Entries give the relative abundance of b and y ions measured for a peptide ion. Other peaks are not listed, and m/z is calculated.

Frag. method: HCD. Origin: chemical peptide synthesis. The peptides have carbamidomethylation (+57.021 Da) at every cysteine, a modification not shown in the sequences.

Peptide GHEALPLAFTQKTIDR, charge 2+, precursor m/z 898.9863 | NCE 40
[
(175.119 : 0.25) [y1+]
(195.088 : 0.87) [b2+]
(290.146 : 0.02) [y2+]
(324.130 : 1.00) [b3+]
(395.167 : 0.73) [b4+]
(403.230 : 0.03) [y3+]
(504.278 : 0.05) [y4+]
(508.251 : 0.13) [b5+]
(605.304 : 0.02) [b6+]
(632.373 : 0.04) [y5+]
(760.431 : 0.03) [y6+]
(861.479 : 0.05) [y7+]
(1008.547 : 0.06) [y8+]
(1079.584 : 0.07) [y9+]
(1192.668 : 0.03) [y10+]
(1289.721 : 0.57) [y11+]
(1402.805 : 0.06) [y12+]
(1473.842 : 0.05) [y13+]
(1602.885 : 0.04) [y14+]
]

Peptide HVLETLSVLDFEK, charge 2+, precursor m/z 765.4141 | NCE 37
[
(147.113 : 0.31) [y1+]
(237.135 : 1.00) [b2+]
(276.155 : 0.14) [y2+]
(350.219 : 0.12) [b3+]
(423.224 : 0.25) [y3+]
(479.261 : 0.09) [b4+]
(526.287 : 0.06) [y9++]
(538.251 : 0.25) [y4+]
(580.309 : 0.09) [b5+]
(651.335 : 0.27) [y5+]
(693.393 : 0.12) [b6+]
(750.403 : 0.12) [y6+]
(780.425 : 0.12) [b7+]
(837.435 : 0.17) [y7+]
(879.493 : 0.07) [b8+]
(950.519 : 0.07) [y8+]
(1051.567 : 0.10) [y9+]
(1107.604 : 0.08) [b10+]
(1180.610 : 0.10) [y10+]
(1293.694 : 0.23) [y11+]
(1392.762 : 0.04) [y12+]
]

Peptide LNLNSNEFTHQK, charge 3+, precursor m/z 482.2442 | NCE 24
[
(147.113 : 0.02) [y1+]
(228.134 : 0.41) [b2+]
(275.171 : 0.04) [y2+]
(330.677 : 0.03) [y5++]
(341.218 : 0.03) [b3+]
(412.230 : 0.04) [y3+]
(452.220 : 0.03) [y7++]
(495.736 : 0.22) [y8++]
(513.278 : 0.08) [y4+]
(552.757 : 0.38) [y9++]
(609.299 : 1.00) [y10++]
(660.346 : 0.09) [y5+]
(666.321 : 0.73) [y11++]
(785.379 : 0.02) [b7+]
(789.389 : 0.03) [y6+]
(903.432 : 0.02) [y7+]
(990.464 : 0.04) [y8+]
(1104.507 : 0.03) [y9+]
]

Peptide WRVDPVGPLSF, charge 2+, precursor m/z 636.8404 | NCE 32
[
(166.086 : 0.25) [y1+]
(253.118 : 0.40) [y2+]
(327.672 : 0.02) [b5++]
(343.188 : 0.04) [b2+]
(405.716 : 0.09) [b7++]
(442.256 : 0.02) [b3+]
(454.243 : 0.22) [b8++]
(463.255 : 0.09) [y4+]
(510.785 : 0.04) [b9++]
(520.277 : 0.09) [y5+]
(554.301 : 0.05) [b10++]
(557.283 : 0.45) [b4+]
(654.336 : 0.07) [b5+]
(716.398 : 0.04) [y7+]
(753.404 : 0.52) [b6+]
(810.426 : 1.00) [b7+]
(907.478 : 0.02) [b8+]
(1020.562 : 0.35) [b9+]
(1107.595 : 0.07) [b10+]
]